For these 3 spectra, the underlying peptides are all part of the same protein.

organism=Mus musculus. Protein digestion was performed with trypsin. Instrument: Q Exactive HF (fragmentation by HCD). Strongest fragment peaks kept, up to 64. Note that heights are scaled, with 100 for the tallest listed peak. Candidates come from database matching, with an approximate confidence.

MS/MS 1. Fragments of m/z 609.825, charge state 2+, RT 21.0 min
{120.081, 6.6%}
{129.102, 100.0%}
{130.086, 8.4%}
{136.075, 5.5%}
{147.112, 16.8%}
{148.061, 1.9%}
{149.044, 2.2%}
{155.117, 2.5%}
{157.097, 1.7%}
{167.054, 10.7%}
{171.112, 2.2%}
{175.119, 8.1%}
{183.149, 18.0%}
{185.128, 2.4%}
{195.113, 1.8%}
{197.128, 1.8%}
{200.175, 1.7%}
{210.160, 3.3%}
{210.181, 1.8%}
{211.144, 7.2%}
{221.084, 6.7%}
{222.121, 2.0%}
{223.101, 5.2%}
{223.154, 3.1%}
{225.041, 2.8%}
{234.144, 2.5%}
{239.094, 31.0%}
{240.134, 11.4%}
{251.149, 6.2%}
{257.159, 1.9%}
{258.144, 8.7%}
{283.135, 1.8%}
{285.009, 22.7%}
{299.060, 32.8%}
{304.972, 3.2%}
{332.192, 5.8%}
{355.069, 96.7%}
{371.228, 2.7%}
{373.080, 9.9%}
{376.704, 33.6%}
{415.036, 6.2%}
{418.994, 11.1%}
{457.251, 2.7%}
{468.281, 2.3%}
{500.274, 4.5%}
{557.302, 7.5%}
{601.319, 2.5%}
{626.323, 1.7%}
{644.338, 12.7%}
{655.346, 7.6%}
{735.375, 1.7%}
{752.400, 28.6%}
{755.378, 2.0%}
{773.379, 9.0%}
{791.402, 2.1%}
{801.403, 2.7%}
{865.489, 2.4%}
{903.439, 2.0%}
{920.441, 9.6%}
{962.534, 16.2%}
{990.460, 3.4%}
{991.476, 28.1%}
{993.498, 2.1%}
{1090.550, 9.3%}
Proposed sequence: KVAFESGPAGQK - 99%
Ion assignments: {"y1": 147.112, "y3": 332.192, "y5": 500.274, "y6": 557.302, "y7": 644.338, "y8": 773.379, "y9": 920.441, "y10": 991.476, "y11": 1090.550, "y1-H2O": 129.102, "y1-NH3": 130.086, "y2-H2O": 257.159, "y2-NH3": 258.144, "y7-H2O": 626.323, "y8-H2O": 755.378, "b2-H2O": 210.160, "b2-NH3": 211.144, "a2": 200.175, "parent-NH3^2+": 601.319, "imm(F)": 120.081}

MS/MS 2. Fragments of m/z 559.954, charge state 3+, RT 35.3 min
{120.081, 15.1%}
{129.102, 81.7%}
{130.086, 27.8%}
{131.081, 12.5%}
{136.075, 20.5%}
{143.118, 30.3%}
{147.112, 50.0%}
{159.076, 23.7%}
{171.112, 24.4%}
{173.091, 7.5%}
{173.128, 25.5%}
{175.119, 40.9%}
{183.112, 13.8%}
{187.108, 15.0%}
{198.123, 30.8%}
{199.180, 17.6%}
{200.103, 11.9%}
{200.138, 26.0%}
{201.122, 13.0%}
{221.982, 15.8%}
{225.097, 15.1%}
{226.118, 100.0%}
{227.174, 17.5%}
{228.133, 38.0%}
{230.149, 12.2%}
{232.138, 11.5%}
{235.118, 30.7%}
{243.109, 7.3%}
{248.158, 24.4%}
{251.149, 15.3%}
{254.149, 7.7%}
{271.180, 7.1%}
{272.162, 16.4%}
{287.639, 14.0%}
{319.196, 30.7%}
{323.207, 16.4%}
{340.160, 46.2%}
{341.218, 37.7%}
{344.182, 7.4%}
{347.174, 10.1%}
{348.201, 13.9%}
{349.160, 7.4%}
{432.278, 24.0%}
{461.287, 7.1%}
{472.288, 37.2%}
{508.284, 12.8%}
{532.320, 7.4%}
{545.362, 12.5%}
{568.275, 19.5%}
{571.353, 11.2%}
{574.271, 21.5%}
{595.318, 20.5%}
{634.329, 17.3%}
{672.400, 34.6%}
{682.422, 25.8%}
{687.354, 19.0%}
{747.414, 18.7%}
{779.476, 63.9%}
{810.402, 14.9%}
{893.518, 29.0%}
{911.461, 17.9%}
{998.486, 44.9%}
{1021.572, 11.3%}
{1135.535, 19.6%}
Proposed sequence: TGIATVHSTSQSYIGR - 99%
Ion assignments: {"y1": 175.119, "y2": 232.138, "y4": 508.284, "y5": 595.318, "y7": 810.402, "y8": 911.461, "y9": 998.486, "y10": 1135.535, "y10^2+": 568.275, "b2": 159.076, "b3": 272.162, "b3-H2O": 254.149, "a2": 131.081, "imm(Y)": 136.075}

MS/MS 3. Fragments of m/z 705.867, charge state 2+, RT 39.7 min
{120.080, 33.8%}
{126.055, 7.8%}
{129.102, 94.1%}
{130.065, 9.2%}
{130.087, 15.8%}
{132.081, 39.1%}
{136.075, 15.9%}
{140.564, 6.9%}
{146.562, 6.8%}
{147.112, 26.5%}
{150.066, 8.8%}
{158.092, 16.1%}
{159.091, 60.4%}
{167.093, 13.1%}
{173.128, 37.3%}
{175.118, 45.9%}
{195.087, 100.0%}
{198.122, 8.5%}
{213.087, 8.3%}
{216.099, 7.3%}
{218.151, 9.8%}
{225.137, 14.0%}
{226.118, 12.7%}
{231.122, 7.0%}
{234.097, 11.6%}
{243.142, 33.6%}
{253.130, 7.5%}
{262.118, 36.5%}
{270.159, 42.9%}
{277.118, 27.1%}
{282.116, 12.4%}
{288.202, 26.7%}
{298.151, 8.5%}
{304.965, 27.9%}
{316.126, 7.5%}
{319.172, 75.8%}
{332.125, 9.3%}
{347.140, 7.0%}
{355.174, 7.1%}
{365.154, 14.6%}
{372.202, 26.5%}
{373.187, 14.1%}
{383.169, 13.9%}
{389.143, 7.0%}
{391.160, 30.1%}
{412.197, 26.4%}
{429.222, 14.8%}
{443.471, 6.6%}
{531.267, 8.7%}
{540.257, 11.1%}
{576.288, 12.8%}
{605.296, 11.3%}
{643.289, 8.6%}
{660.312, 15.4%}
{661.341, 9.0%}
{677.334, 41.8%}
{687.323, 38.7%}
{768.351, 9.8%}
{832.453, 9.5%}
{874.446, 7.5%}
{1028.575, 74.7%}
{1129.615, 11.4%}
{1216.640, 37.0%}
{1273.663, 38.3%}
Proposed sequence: HGSTPVTILADGSR - 99%
Ion assignments: {"y1": 175.118, "y3": 319.172, "y8": 832.453, "y10": 1028.575, "y11": 1129.615, "y12": 1216.640, "y13": 1273.663, "b2": 195.087, "b3": 282.116, "b4": 383.169, "y1-NH3": 158.092, "b4-H2O": 365.154, "a2": 167.093, "a4": 355.174}

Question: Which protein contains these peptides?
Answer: Centrosome-associated protein ALMS1 (Alms1, Q8K4E0).